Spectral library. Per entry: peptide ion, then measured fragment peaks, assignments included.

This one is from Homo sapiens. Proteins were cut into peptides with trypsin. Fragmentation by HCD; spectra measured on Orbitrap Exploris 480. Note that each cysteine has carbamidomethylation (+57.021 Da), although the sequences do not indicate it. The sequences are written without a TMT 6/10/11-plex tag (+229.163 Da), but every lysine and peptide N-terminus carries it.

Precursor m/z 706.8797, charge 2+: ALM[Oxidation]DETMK
• 110.071 → 29
• 173.149 → 23
• 175.118 → 18
• 176.160 → 22
• 186.153 → 14
• 194.545 → 14
• 223.522 → 13
• 230.170 → 322 <cleaved tag>
• 248.180 → 44
• 273.214 → 105 <a1>
• 301.208 → 132 <b1>
• 301.245 → 25
• 331.217 → 52
• 344.251 → 17
• 376.276 → 133 <y1>
• 386.297 → 74 <a2>
• 414.290 → 73 <b2>
• 456.901 → 14
• 497.326 → 26 <b3-64>
• 502.288 → 15
• 507.315 → 60 <y2>
• 558.348 → 41
• 579.651 → 14
• 595.328 → 28
• 608.366 → 62 <y3>
• 612.355 → 147 <b4-64>
• 623.327 → 27
• 639.840 → 76
• 652.871 → 33
• 662.371 → 45
• 674.383 → 81
• 674.880 → 999 <parent-64^2>
• 697.867 → 21 <parent-18^2>
• 699.368 → 55
• 737.408 → 121 <y4>
• 741.392 → 39
• 771.527 → 17
• 842.450 → 58 <b6-64>
• 852.444 → 73 <y5>
• 935.482 → 112
• 936.468 → 22
• 973.505 → 28
• 991.501 → 22
• 1048.560 → 72 <y7-64>
• 1119.597 → 53
• 1174.607 → 24
• 1176.601 → 21
• 1190.631 → 88
• 1191.628 → 203
• 1193.627 → 115
• 1194.628 → 128
• 1254.627 → 20
• 1255.638 → 47
• 1257.625 → 33
Probability correct: 99%

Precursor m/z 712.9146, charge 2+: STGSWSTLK
• 110.071 → 238
• 113.713 → 34
• 120.080 → 105
• 133.043 → 32
• 173.149 → 52
• 175.118 → 62
• 176.160 → 83
• 186.153 → 50
• 188.160 → 84
• 230.170 → 999 <cleaved tag>
• 248.181 → 104
• 289.094 → 44
• 289.207 → 40 <a1>
• 315.260 → 46
• 317.201 → 104 <b1>
• 343.253 → 61
• 345.197 → 42
• 376.275 → 412 <y1>
• 407.317 → 32
• 410.992 → 31
• 418.248 → 64 <b2>
• 475.273 → 82 <b3>
• 487.275 → 41
• 489.358 → 108 <y2>
• 534.307 → 46 <a4>
• 562.303 → 150 <b4>
• 590.405 → 87 <y3>
• 600.355 → 41
• 619.293 → 91
• 677.443 → 173 <y4>
• 690.900 → 44
• 691.400 → 46
• 697.909 → 30
• 702.385 → 34
• 703.902 → 100 <parent-18^2>
• 704.382 → 185
• 720.383 → 107 <a5>
• 748.380 → 95 <b5>
• 749.373 → 55
• 807.442 → 40
• 817.410 → 43 <b6-18>
• 835.414 → 100 <b6>
• 863.516 → 88 <y5>
• 892.475 → 42
• 908.463 → 63 <a7>
• 918.444 → 34 <b7-18>
• 936.460 → 104 <b7>
• 937.481 → 55
• 938.459 → 44
• 950.556 → 47 <y6>
• 962.432 → 44
• 1007.576 → 55 <y7>
• 1021.533 → 47
• 1049.552 → 76 <b8>
• 1050.534 → 63
• 1067.553 → 53
• 1108.609 → 64 <y8>
• 1195.649 → 89
• 1232.643 → 39
• 1249.653 → 106
• 1252.662 → 91
• 1266.698 → 154
• 1267.686 → 383
• 1269.687 → 359
Probability correct: 99%

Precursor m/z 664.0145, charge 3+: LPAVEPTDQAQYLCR
• 110.071 → 139
• 120.081 → 122
• 133.043 → 54 <imm(C(cam))>
• 133.061 → 39
• 136.075 → 109 <imm(Y)>
• 169.097 → 67 <int(PA)>
• 171.113 → 232 <int(AV)>
• 175.119 → 261 <y1>
• 181.097 → 70 <int(PT-18)>
• 199.107 → 117 <int(PT)>
• 200.104 → 56 <int(QA)>
• 209.093 → 55
• 217.083 → 37 <int(TD)>
• 230.170 → 480 <cleaved tag>
• 244.093 → 108 <int(DQ)>
• 248.182 → 37
• 264.135 → 41
• 268.165 → 56 <int(PAV)>
• 274.123 → 37 <int(LC)>
• 296.124 → 108 <int(PTD-18)>
• 311.136 → 56
• 314.135 → 154 <int(PTD)>
• 315.132 → 42 <int(DQA)>
• 315.259 → 268 <a1>
• 318.123 → 119 <y2-17>
• 331.161 → 100
• 335.148 → 176 <y2>
• 343.254 → 782 <b1>
• 369.215 → 36
• 376.275 → 119
• 397.208 → 59 <int(PAVE)>
• 431.207 → 58 <y3-17>
• 440.307 → 84 <b2>
• 442.191 → 111 <int(PTDQ)>
• 448.232 → 202 <y3>
• 475.342 → 37
• 483.347 → 119 <a3>
• 510.345 → 39
• 511.344 → 999 <b3>
• 513.233 → 48 <int(PTDQA)>
• 582.417 → 280 <a4>
• 594.277 → 49 <y4-17>
• 609.408 → 50
• 610.286 → 43
• 610.412 → 861 <b4>
• 611.298 → 372 <y4>
• 711.466 → 163
• 721.349 → 47
• 722.328 → 131 <y5-17>
• 738.447 → 51
• 739.317 → 36
• 739.470 → 908
• 810.391 → 462 <y6>
• 916.959 → 45
• 921.423 → 214 <y7-17>
• 938.447 → 266 <y7>
• 1036.466 → 38
• 1052.590 → 70 <b8>
• 1053.470 → 306 <y8>
• 1154.527 → 210 <y9>
• 1164.516 → 58
• 1233.578 → 52 <y10-18>
• 1234.566 → 54 <y10-17>
• 1251.576 → 255 <y10>
Probability correct: 99%